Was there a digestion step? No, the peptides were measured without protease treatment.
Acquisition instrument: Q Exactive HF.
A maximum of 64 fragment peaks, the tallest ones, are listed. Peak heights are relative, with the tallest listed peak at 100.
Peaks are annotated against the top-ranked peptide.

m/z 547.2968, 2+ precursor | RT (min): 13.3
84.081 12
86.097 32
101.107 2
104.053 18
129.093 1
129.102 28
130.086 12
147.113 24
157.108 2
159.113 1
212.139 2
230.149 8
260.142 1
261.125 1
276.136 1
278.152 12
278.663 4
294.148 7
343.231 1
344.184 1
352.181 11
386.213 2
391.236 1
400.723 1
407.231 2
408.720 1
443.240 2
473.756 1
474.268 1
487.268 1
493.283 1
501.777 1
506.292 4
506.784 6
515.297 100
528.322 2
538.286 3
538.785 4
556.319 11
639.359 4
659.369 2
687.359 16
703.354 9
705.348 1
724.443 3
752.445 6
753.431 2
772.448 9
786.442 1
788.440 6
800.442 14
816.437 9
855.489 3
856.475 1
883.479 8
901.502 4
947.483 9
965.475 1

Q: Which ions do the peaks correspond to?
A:
147.11 → y1
278.15 → y2
391.24 → y3
386.21 → b3
556.32 → b5
278.66 → b5++
703.35 → b6
352.18 → b6++
816.44 → b7
408.72 → b7++
947.48 → b8
129.10 → y1-H2O
130.09 → y1-NH3
260.14 → y2-H2O
261.13 → y2-NH3
639.36 → b6-CH4SO
752.45 → b7-CH4SO
883.48 → b8-CH4SO
528.32 → a5
788.44 → a7
515.30 → parent-CH4SO++
538.29 → parent-H2O++
538.79 → parent-NH3++
84.08 → imm(K-NH3)
86.10 → imm(L/I)
101.11 → imm(K)
104.05 → imm(M)

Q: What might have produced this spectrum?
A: RTQGLM(+15.99)IMK, probability 0.85; or RTQGLMIM(+15.99)K, probability 0.10

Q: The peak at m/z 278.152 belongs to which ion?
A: m/z 278.152 represents y2, namely the last 2 residues (MK), charge 1+.